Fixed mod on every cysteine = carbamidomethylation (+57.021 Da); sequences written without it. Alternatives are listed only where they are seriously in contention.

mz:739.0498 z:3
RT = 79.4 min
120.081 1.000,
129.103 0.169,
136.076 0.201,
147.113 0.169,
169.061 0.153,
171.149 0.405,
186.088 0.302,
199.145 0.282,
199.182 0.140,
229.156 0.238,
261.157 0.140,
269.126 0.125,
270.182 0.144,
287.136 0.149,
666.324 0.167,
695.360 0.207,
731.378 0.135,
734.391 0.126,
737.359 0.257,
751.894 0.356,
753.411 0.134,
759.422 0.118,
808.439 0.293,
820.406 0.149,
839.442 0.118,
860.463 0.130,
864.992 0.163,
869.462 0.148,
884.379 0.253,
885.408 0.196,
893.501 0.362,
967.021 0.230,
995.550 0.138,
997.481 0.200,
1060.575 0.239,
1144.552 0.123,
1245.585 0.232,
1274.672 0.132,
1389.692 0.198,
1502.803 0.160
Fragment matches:
ion	m/z
y1 +K	147.113
y5	666.324
y6 +A	737.359
y8 +LM[Oxidation]	997.481
y9 +F	1144.552
y10 +T	1245.585
b2 +VV	199.145
b3 +A	270.182
y1-H2O	129.103
b9-H2O	839.442
a2	171.149
internal AN	186.088
imm(F)	120.081
imm(Y)	136.076
Leading candidate: VVAAQVASMITFLM[Oxidation]ANYNQK
How sure: very likely
PTMs: oxidation on M14 | Chemical formula: C98H159N25O29S2 | Theoretical neutral mass: 2214.1177 Da | Bond coverage: 8 of 19 | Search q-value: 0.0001 | Precursor neutral mass: 2214.128 Da | Order not fixed by the main ion series: A4-I10, L13-M14, N16-Q19

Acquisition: The material is from Scophthalmus maximus. Recorded for this sample: material: liver lipid droplets; time: 48 hours post-injection; treatment: PBS injection (control). Proteolysis: trypsin. Acquired on Q Exactive HF with HCD.